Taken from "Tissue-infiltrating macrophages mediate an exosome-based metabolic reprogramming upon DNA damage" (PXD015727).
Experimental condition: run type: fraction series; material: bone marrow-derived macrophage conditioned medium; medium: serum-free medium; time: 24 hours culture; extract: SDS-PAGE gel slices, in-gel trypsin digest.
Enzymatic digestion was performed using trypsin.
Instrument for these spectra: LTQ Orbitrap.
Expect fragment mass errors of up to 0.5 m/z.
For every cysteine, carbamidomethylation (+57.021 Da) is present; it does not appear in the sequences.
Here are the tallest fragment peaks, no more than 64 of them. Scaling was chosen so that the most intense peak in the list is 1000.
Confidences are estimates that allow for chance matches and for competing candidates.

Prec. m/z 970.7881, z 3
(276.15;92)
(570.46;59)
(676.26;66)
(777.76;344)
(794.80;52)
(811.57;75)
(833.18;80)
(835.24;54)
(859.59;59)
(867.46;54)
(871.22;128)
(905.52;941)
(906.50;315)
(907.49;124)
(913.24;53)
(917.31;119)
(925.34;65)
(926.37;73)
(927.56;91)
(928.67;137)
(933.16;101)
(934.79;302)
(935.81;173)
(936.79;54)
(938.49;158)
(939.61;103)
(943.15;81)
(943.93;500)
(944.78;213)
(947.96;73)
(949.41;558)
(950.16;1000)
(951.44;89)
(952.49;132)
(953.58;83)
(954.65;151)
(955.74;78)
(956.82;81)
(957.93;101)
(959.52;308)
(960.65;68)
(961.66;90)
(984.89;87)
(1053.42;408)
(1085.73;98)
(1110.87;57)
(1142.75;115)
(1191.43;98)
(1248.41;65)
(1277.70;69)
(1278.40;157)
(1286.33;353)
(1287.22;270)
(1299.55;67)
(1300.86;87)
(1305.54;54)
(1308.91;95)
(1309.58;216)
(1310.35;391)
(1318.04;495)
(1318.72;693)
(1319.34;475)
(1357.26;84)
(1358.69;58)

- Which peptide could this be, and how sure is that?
  NWDDM(ox)KHLWDYTFGPEKLNIDTR
Match probability: 0.99

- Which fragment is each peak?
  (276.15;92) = y2
(570.46;59) = ?
(676.26;66) = ?
(777.76;344) = y13++
(794.80;52) = ?
(811.57;75) = b12++
(833.18;80) = ?
(835.24;54) = ?
(859.59;59) = y7
(867.46;54) = ?
(871.22;128) = ?
(905.52;941) = ?
(906.50;315) = ?
(907.49;124) = ?
(913.24;53) = ?
(917.31;119) = ?
(925.34;65) = b7-H2O
(926.37;73) = b7-NH3
(927.56;91) = ?
(928.67;137) = ?
(933.16;101) = y22+++
(934.79;302) = ?
(935.81;173) = ?
(936.79;54) = ?
(938.49;158) = ?
(939.61;103) = ?
(943.15;81) = b7
(943.93;500) = ?
(944.78;213) = ?
(947.96;73) = ?
(949.41;558) = ?
(950.16;1000) = ?
(951.44;89) = ?
(952.49;132) = ?
(953.58;83) = ?
(954.65;151) = ?
(955.74;78) = ?
(956.82;81) = ?
(957.93;101) = ?
(959.52;308) = ?
(960.65;68) = ?
(961.66;90) = ?
(984.89;87) = y16++
(1053.42;408) = y17++
(1085.73;98) = y9
(1110.87;57) = ?
(1142.75;115) = y10
(1191.43;98) = ?
(1248.41;65) = y20++
(1277.70;69) = ?
(1278.40;157) = ?
(1286.33;353) = ?
(1287.22;270) = ?
(1299.55;67) = ?
(1300.86;87) = ?
(1305.54;54) = y21++
(1308.91;95) = ?
(1309.58;216) = b21-NH3++ or b21-H2O++
(1310.35;391) = ?
(1318.04;495) = b21++
(1318.72;693) = ?
(1319.34;475) = ?
(1357.26;84) = ?
(1358.69;58) = ?

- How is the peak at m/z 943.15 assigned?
  The ion b7 gives the peak at m/z 943.15; it corresponds to the first 7 residues (NWDDMKH), charge 1+.

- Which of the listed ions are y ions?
  y2, y7, y9, y10, y13, y16, y17, y20, y21 and y22.

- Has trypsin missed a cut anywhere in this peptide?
  2, namely after K6 and K17.

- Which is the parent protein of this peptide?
  Actin-related protein 2 (Actr2, P61161), residues 81 to 103; number of other genes with the same peptide: 1.